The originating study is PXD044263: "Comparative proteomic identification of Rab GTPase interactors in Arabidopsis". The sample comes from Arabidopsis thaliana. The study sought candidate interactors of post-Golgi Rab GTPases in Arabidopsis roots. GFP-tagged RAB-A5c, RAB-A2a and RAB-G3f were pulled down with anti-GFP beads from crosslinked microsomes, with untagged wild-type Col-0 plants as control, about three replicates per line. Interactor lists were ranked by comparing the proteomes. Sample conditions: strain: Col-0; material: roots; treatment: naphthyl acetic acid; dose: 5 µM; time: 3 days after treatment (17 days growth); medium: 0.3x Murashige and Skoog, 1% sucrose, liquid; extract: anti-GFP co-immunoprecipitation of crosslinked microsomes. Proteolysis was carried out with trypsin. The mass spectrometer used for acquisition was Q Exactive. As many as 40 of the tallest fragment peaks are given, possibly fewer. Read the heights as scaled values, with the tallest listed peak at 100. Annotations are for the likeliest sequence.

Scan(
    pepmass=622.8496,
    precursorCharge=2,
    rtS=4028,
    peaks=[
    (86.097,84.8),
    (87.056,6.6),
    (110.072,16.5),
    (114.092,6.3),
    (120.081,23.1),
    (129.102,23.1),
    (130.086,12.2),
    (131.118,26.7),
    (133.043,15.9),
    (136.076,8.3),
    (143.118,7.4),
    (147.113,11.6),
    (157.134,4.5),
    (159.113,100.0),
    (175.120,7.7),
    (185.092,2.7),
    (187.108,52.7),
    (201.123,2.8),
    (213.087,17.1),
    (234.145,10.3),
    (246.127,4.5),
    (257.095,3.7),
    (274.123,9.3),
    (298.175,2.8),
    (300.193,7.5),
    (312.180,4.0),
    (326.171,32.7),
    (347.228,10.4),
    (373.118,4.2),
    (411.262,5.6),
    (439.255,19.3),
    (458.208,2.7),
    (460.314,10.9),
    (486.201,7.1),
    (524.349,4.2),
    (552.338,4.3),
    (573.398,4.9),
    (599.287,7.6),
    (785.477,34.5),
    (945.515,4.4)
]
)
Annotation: 147.113 is y1 | 234.145 is y2 | 347.228 is y3 | 460.314 is y4 | 573.398 is y5 | 785.477 is y7 | 945.515 is y8 | 187.108 is b2 | 300.193 is b3 | 129.102 is y1-18 | 130.086 is y1-17 | 159.113 is a2 | 185.092 is int PD-28 | 201.123 is int LS | 213.087 is int PD | 246.127 is int LC(+57.02)-28 | 274.123 is int LC(+57.02) | 326.171 is int PDI | 373.118 is int C(+57.02)PD | 439.255 is int PDIL | 486.201 is int LC(+57.02)PD | 552.338 is int PDILL | 86.097 is imm(L/I) | 133.043 is imm(C(cam))
Proposed peptide: SVLC(+57.02)PDILLSK
Confidence: 0.99
Mods: carbamidomethylation on C4
Calculated monoisotopic mass: 1243.6846 Da
Error: +0.0 ppm
Bond coverage: 8 of 10
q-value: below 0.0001
Precursor neutral mass: 1243.685 Da
Order not shown by the fragments: S1-V2, P5-D6